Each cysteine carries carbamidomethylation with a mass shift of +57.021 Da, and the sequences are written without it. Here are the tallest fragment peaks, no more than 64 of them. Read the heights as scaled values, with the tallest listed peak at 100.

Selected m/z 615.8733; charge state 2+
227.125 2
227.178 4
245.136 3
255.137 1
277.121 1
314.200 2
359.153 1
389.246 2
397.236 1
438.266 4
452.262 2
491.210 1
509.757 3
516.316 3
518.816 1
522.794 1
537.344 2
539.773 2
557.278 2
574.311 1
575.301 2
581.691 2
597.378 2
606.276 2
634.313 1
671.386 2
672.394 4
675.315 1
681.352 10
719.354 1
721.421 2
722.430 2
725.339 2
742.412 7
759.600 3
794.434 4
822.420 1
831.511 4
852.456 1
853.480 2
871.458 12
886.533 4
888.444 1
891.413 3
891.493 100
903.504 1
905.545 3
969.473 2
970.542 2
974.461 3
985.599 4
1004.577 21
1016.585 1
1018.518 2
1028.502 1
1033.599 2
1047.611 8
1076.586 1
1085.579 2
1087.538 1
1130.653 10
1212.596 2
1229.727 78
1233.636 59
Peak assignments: y(2)+ +K[hydroxyisobutyryl]R = 389.246; y(4)+ +YE = 681.352; y(5)+ +I = 794.434; y(6)+ +P = 891.493; y(7)+ +I = 1004.577; b(2)+ +LI = 227.178
Proposed peptide: LIIPIYEK[hydroxyisobutyryl]R - fairly confident
Monoisotopic mass: 1229.7384 Da; Intensity explained: 33%; Cleavages seen: 5 of 8; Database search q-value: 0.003

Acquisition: Source species: Mus musculus. Sample details: material: kidney. The digesting enzyme was trypsin. Instrument = timsTOF Pro. Multiply charged fragments may be listed at their singly charged m/z, since the data were charge-deconvoluted.